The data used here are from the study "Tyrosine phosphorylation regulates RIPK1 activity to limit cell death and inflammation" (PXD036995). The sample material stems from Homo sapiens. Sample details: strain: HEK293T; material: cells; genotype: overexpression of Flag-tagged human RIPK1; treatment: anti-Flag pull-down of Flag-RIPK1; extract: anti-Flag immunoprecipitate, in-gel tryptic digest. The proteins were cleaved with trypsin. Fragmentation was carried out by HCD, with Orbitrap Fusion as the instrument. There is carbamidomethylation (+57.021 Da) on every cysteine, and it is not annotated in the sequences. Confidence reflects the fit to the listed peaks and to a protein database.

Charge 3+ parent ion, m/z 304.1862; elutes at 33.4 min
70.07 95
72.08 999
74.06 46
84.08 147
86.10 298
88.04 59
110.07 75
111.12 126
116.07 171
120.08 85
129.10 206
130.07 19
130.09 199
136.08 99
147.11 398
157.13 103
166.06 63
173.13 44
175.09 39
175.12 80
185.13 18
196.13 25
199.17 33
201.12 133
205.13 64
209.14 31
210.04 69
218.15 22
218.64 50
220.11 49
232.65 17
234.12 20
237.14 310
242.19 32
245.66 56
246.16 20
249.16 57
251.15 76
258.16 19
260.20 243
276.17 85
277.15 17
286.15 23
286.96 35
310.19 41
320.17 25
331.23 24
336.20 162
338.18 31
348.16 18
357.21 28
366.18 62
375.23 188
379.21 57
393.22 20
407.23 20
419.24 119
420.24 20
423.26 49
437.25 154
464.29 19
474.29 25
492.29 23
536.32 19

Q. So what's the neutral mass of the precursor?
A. (m/z − 1.00728) × 3 = 909.537 Da.

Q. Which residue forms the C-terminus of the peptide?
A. That is lysine (K).

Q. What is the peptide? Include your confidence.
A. VHVTVDLK
Probability correct: 99%

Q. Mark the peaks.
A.
147.11: y1
74.06: y1++
260.20: y2
375.23: y3
474.29: y4
237.14: b2
336.20: b3
437.25: b4
536.32: b5
129.10: y1-H2O
130.09: y1-NH3
242.19: y2-H2O
357.21: y3-H2O
419.24: b4-H2O
209.14: a2
173.13: int VT-CO
201.12: int VT
320.17: int HVT-H2O
338.18: int HVT
72.08: immonium V
84.08: immonium K-NH3
86.10: immonium L/I
88.04: immonium D
110.07: immonium H

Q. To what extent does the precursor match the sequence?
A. The m/z calculates to 304.1834, so the error is +9.2 ppm.